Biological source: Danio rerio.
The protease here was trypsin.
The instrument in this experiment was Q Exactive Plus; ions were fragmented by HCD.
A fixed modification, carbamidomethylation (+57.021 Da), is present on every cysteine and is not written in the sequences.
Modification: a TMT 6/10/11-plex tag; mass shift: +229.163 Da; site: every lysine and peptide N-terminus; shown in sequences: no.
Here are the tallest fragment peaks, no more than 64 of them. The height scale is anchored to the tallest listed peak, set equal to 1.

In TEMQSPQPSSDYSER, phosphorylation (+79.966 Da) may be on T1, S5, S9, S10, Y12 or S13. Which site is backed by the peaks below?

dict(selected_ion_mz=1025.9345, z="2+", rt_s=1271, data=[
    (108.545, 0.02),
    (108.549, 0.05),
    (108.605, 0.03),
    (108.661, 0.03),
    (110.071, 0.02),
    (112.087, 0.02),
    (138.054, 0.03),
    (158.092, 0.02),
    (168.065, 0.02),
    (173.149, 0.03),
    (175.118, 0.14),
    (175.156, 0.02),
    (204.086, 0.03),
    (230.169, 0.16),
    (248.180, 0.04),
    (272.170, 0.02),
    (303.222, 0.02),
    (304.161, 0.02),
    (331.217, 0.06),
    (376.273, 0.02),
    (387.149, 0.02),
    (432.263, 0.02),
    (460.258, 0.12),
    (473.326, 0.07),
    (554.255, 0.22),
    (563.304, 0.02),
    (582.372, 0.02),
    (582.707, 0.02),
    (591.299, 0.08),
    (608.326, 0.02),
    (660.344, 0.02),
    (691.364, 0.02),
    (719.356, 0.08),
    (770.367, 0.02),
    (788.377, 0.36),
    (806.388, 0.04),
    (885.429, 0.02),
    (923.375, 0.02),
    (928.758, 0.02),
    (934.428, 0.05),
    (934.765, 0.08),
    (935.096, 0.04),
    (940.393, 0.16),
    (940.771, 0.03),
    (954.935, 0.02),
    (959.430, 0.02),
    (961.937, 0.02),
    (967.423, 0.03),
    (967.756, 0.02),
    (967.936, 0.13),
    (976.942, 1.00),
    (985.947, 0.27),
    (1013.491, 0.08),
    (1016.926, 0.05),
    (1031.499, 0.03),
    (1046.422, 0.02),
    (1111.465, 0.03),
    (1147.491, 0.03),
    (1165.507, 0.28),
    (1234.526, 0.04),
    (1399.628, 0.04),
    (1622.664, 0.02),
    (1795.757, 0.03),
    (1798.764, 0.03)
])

The modification is located at S5, i.e. TEMQS(+79.97)PQPSSDYSER. The ion evidence from b2 at 460.258, b3 at 591.299 and b4 at 719.356 matches a modified S5 and not a modification on T1. With the modification on S5 there is a fit to y8 at 940.393, b7 at 1111.465 and y10 at 1165.507; with it on S9 there is not. The ions y8 at 940.393, b7 at 1111.465 and y10 at 1165.507 fit S5 and not S10.

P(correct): 99%
Annotated peaks: immonium R-NH3 (112.087), y1-NH3 (158.092), y1 (175.118), tag ion (230.169), a1 (303.222), y2 (304.161), b1 (331.217), internal-PSSD (387.149), a2 (432.263), b2 (460.258), y4 (554.255), a3 (563.304), b3 (591.299), a4 (691.364), b4 (719.356), b5-H3PO4 (788.377), b6-H3PO4 (885.429), y8-NH3 (923.375), y8 (940.393), p-H3PO4++ (976.942), b7-H3PO4 (1013.491), p-H2O++ (1016.926), b7 (1111.465), y10-H2O (1147.491), y10 (1165.507), y11-H3PO4 (1234.526), b11-H3PO4 (1399.628), y14-H3PO4 (1622.664)